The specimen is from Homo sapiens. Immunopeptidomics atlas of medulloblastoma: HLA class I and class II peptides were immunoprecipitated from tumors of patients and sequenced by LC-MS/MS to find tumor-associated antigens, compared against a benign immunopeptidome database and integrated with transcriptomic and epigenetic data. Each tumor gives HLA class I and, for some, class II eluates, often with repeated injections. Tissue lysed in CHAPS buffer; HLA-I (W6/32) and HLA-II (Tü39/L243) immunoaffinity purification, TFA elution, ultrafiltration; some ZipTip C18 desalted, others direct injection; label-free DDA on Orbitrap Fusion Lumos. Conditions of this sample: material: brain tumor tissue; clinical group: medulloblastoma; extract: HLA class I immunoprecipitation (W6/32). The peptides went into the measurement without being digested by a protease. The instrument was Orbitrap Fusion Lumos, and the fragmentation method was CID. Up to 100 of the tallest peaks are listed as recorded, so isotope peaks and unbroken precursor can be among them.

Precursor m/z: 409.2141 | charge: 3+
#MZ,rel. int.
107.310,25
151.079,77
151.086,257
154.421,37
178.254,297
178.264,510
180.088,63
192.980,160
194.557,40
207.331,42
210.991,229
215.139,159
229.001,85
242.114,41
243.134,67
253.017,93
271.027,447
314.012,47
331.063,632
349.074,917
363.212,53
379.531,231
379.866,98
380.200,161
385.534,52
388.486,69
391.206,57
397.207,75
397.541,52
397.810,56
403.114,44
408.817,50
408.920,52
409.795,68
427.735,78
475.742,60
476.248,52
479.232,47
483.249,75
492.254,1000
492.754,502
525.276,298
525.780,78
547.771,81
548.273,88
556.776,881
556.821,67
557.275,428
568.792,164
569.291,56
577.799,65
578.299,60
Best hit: LEEERRHVSA
How sure: confident, 99%
Theoretical neutral mass: 1224.6211 Da | Precursor mass error: -0.5 ppm | Explained intensity: 44% | Backbone bonds with an ion: 7 of 9 | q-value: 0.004 | From protein: Catenin delta-1 (CTNND1, O60716) | Order not shown by the fragments: R5-H7
Annotated peaks:
- y(6)^2, 363.212
- y(7)^2, 427.735
- y(8)^2, 492.254
- y(9)^2, 556.776
- b(2), 243.134
- b(7)^2, 475.742
- b(8)^2, 525.276
- b(9)^2, 568.792
- y(8)-H2O^2, 483.249
- y(9)-H2O^2, 547.771
- a(2), 215.139
- b(7)^2 13C, 476.248
- y(8)^2 13C, 492.754
- b(8)^2 13C, 525.780
- y(9)-H2O^2 13C, 548.273
- y(9)^2 13C, 557.275
- b(9)^2 13C, 569.291